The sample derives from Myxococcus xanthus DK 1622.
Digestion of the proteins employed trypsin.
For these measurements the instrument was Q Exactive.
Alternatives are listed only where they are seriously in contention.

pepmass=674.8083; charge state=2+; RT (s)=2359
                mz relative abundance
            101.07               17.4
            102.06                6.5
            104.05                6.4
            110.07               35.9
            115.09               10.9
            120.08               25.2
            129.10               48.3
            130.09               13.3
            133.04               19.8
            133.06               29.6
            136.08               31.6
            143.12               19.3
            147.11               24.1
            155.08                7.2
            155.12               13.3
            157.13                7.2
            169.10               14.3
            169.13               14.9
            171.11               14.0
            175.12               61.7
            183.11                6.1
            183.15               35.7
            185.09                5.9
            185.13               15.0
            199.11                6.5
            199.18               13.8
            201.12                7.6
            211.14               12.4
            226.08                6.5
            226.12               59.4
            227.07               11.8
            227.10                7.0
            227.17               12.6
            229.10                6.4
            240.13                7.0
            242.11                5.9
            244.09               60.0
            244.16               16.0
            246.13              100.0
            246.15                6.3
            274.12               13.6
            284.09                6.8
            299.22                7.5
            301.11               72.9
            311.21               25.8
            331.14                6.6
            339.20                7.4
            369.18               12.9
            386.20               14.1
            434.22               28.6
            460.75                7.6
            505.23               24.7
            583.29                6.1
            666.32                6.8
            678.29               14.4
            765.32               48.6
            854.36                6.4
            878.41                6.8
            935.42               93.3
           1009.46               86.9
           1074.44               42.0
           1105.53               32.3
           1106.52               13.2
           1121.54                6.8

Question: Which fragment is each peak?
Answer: 101.07 is imm. Q | 102.06 is imm. E | 104.05 is imm. M | 175.12 is y_1 | 226.08 is b_2-H2O | 227.07 is b_2-NH3 | 244.09 is b_2 | 246.15 is y_2 | 284.09 is b_3-NH3 | 301.11 is b_3 | 434.22 is y_4 | 678.29 is y_6 | 765.32 is y_7 | 878.41 is y_8 | 935.42 is y_9 | 1105.53 is y_11

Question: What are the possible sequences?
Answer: DQGIGISEDGMAR (confidence 0.90)

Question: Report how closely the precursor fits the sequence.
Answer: The deviation from the calculated m/z of 674.8117 is -5.1 ppm.

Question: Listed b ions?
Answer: b2 and b3.